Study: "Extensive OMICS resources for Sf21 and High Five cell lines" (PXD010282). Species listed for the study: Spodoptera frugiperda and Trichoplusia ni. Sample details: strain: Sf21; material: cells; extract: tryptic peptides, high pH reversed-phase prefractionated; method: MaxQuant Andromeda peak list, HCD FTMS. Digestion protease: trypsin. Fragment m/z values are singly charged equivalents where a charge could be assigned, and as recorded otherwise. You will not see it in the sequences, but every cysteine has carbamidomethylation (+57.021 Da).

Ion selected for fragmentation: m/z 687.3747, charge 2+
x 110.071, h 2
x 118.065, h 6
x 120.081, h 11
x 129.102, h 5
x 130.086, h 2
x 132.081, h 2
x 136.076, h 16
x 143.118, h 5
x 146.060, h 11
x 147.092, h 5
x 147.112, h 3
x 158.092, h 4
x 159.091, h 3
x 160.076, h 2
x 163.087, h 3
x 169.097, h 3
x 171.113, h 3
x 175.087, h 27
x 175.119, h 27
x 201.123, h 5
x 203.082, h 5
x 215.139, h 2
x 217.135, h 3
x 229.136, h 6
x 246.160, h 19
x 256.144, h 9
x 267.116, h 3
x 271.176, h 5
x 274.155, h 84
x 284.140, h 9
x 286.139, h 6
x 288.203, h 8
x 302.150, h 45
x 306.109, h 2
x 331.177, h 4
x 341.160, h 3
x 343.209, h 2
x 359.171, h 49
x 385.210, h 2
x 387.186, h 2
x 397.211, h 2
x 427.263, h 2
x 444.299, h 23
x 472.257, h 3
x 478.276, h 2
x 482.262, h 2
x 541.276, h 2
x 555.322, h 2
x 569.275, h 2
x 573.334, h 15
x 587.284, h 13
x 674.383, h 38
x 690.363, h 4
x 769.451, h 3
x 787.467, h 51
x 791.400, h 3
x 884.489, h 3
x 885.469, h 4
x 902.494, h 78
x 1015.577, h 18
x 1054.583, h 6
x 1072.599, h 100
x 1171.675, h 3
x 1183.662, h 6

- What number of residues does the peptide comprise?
  Number of residues: 12.

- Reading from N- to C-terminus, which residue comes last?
  R (arginine).

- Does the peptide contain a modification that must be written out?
  Yes, the following: oxidation on W1.

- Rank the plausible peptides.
  W(ox)VGLDLTEGVLR (prob. 90%)

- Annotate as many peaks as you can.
  143.12: internal GL-CO, 158.09: y1-NH3, 159.09: W immonium, 171.11: internal GL, 175.09: a1, 175.12: y1, 215.14: internal LT, 271.18: y2-NH3, 274.16: a2, 284.14: b2-H2O, 286.14: internal GLD, 288.20: y2, 302.15: b2, 331.18: a3, 341.16: b3-H2O, 359.17: b3, 385.21: internal VGLD, 387.19: internal TEGV, 427.26: y4-NH3, 472.26: b4, 555.32: y5-H2O, 569.28: b5-H2O, 573.33: y5, 587.28: b5, 674.38: y6, 769.45: y7-H2O, 787.47: y7, 884.49: y8-H2O, 885.47: y8-NH3, 902.49: y8, 1015.58: y9, 1054.58: y10-H2O, 1072.60: y10, 1171.68: y11

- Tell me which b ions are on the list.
  b2, b3, b4 and b5.

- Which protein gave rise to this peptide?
  T-complex protein 1 subunit alpha (LOC118269738, A0A2H1X176, Spodoptera frugiperda), residues 488 to 499 (shared; other genes: 1).